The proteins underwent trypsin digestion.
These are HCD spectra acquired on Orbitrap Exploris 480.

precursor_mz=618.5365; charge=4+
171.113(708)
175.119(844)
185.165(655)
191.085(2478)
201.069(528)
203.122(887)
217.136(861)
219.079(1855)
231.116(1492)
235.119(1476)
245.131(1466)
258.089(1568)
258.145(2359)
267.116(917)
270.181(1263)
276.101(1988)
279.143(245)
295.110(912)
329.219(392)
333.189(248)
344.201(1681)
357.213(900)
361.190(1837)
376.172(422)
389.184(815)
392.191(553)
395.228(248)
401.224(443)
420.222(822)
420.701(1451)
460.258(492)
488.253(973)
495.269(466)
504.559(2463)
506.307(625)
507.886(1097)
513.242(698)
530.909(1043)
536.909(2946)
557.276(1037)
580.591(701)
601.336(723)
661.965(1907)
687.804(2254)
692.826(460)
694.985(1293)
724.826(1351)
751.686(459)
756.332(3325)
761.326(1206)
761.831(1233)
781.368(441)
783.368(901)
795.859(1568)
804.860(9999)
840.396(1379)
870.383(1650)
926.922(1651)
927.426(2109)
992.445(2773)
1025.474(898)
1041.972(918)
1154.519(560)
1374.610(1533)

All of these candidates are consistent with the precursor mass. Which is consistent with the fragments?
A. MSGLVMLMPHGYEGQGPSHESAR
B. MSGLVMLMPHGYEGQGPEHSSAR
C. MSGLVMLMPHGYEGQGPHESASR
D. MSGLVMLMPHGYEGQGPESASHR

B. The b and y ions that match come to 27 for A, 30 for B, 28 for C and 28 for D.

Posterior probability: 99%
Explained peaks: y1 175.119, y3 333.189, y4 420.222, y5 557.276, y5^2+ 279.143, y7 783.368, y7^2+ 392.191, y8 840.396, y8^2+ 420.701, y10 1025.474, y10^2+ 513.242, y11 1154.519, y13 1374.610, y13^2+ 687.804, y14^2+ 756.332, y14^3+ 504.559, y15^2+ 804.860, y15^3+ 536.909, y16^2+ 870.383, y16^3+ 580.591, y17^2+ 926.922, y18^2+ 992.445, y18^3+ 661.965, y19^2+ 1041.972, y19^3+ 694.985, y21^3+ 751.686, b2 219.079, b3 276.101, b4 389.184, b5 488.253, y15-H2O^2+ 795.859, b2-H2O 201.069, b3-H2O 258.089, a2 191.085, a4 361.190, a5 460.258, internal GL 171.113, internal VM-CO 203.122, internal ML-CO 217.136, internal VM 231.116, internal PH 235.119, internal ML 245.131, internal SGL 258.145, internal GLV 270.181, internal LVM 344.201, internal SGLV 357.213, internal MLM 376.172, internal GLVM 401.224, y17^2+ 13C 927.426